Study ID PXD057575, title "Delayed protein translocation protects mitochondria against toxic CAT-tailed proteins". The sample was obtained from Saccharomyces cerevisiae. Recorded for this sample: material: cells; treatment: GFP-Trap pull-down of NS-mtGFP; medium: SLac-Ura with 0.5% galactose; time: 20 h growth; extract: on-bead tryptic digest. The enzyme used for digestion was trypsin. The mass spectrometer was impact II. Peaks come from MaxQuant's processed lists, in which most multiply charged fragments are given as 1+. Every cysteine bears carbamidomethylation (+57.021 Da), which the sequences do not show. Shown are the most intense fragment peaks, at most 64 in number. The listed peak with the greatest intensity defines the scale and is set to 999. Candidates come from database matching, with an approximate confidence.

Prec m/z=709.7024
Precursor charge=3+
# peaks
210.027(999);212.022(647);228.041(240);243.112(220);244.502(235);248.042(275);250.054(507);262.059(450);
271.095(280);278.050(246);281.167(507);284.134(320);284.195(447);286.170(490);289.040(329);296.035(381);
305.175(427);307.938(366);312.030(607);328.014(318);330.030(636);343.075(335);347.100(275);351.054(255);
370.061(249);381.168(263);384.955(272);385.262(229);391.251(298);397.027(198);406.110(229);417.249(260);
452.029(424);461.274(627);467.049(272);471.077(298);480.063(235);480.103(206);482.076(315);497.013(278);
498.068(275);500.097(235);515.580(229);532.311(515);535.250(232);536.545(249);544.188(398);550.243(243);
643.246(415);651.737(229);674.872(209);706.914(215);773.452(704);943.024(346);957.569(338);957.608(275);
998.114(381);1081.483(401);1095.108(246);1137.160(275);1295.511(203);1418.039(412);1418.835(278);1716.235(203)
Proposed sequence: NQPESDDVLTAALQLASNLK
Posterior probability: 90%
Alternative assignments: -
Formula: C90H151N25O34
Calculated mass: 2126.0855 Da
Precursor mass error: -0.1 ppm
Cleavages seen: 5 of 19
From protein: Ubiquitin thioesterase OTU1 (OTU1, P43558)
Protein positions: 238-257
Organism: Saccharomyces cerevisiae
Observed mass: 2126.085 Da
Fragment ions: 243.112 (b(2)+), 461.274 (y(4)+), 532.311 (y(5)+), 773.452 (y(7)+), 957.569 (y(9)+), 1081.483 (b(10)-H2O+)